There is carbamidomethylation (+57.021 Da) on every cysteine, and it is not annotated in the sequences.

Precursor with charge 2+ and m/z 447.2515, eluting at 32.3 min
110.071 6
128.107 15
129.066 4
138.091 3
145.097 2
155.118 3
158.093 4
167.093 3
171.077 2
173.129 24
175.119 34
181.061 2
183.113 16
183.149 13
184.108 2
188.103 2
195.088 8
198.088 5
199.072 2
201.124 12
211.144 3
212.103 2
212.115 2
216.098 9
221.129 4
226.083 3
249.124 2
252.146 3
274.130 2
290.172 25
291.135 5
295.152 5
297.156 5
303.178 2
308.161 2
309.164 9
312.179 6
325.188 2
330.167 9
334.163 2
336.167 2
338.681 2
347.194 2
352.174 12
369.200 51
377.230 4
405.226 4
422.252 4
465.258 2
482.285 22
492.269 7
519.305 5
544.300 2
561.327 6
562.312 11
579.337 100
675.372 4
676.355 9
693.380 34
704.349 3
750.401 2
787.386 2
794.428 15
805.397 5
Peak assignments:
immonium H: 110.071
y1-NH3: 158.093
internal GH-CO: 167.093
a2: 173.129
y1: 175.119
b2-H2O: 183.113
internal PI-CO: 183.149
internal NP-CO: 184.108
internal TN-CO: 188.103
internal GH: 195.088
internal TN-H2O: 198.088
b2: 201.124
internal PI: 211.144
internal NP: 212.103
internal TN: 216.098
y5^2: 290.172
y2-NH3: 295.152
b3-H2O: 297.156
y2: 312.179
internal NPI: 325.188
y6-NH3^2: 338.681
y6^2: 347.194
y3-NH3: 352.174
y3: 369.200
internal PIGH: 405.226
y4-NH3: 465.258
y4: 482.285
y5-NH3: 562.312
y5: 579.337
y6-NH3: 676.355
y6: 693.380
y7: 794.428
Proposed peptide: VTNPIGHR [confident, 99%]
Explained intensity: 78%
Bonds covered: 7 of 7
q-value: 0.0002
Source protein: Fusobacterium outer membrane protein family (HMPREF0397_1154, D5RD69)
Location: 1467-1474
Species: Fusobacterium nucleatum
Precursor neutral mass: 892.488 Da
Order taken from the database: none

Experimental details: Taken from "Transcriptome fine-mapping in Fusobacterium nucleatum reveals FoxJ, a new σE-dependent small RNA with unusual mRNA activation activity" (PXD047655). Source organism: Fusobacterium nucleatum subsp. nucleatum ATCC 23726. Recorded for this sample: strain: ATCC 23726; material: cells; genome: NZ_CP028109.1. Protease used: trypsin. Instrument used: Orbitrap Fusion. Fragmentation used: HCD.